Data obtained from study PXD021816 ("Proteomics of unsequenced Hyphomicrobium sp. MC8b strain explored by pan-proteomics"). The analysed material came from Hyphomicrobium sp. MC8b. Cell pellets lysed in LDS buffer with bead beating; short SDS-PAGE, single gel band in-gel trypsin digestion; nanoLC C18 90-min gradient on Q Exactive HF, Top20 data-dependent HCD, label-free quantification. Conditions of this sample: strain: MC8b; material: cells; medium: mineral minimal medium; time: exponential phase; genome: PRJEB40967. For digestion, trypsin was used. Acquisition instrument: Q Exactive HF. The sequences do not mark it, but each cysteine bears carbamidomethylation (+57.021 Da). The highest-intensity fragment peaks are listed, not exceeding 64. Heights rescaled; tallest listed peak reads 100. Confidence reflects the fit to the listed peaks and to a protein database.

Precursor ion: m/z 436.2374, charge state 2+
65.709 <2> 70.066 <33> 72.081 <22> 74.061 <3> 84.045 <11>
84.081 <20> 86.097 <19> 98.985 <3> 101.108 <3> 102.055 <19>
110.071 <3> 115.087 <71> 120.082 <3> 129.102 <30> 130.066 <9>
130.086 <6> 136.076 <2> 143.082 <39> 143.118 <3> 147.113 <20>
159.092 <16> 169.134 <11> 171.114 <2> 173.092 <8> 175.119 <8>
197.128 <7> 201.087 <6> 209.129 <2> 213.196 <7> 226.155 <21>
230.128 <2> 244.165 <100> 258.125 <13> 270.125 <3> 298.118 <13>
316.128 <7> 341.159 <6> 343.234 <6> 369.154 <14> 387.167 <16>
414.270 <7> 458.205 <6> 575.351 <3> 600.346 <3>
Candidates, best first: {"AAEWAVPK": "near certain, 99%"}
Chemical formula: C41H62N10O11
Precursor error: +0.3 ppm
Cleavages seen: 6 of 7
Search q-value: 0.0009
Protein match: Exodeoxyribonuclease 7 large subunit (xseA, A0A1I7NLL0)
Location: 274-281
Order not shown by the fragments: none
Fragment assignments: P immonium at 70.07, V immonium at 72.08, E-H2O immonium at 84.05, K-NH3 immonium at 84.08, K immonium at 101.11, E immonium at 102.06, a2 at 115.09, y1-H2O at 129.10, y1-NH3 at 130.09, b2 at 143.08, int AV-CO at 143.12, y1 at 147.11, W immonium at 159.09, int VP-CO at 169.13, int AV at 171.11, int AE-CO at 173.09, int VP at 197.13, int AE at 201.09, y2-H2O at 226.16, int WA-CO at 230.13, y2 at 244.17, int WA at 258.13, int EW-H2O at 298.12, int EW at 316.13, y3 at 343.23, int AEW-H2O at 369.15, int AEW at 387.17, y4 at 414.27, b4 at 458.21, y5 at 600.35